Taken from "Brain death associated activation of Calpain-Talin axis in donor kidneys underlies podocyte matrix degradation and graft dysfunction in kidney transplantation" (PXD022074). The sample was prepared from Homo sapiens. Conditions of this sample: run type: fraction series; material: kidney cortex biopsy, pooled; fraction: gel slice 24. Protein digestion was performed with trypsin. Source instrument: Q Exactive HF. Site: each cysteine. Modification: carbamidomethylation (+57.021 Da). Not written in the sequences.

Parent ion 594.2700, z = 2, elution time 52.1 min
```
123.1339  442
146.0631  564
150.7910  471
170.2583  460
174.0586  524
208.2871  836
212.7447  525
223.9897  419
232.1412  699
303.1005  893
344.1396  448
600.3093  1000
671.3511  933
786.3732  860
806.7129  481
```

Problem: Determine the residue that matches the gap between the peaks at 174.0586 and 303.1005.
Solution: A residue mass of 129.0426, that of glutamate (E), matches the observed gap of 129.0419.

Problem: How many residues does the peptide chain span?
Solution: 11 residues in total.

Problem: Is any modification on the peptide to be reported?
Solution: Yes, the following: acetylation on the N-terminus.

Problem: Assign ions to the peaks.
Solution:
232.14 → y2 +GR
600.31 → y6
671.35 → y7 +A
786.37 → y8 +D
174.06 → b1 +[Acetyl]-M
303.10 → b2 +E
146.06 → a1

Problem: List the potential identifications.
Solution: {"[Acetyl]-MEVDAPGVDGR": 0.99}

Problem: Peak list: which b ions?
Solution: b1 and b2.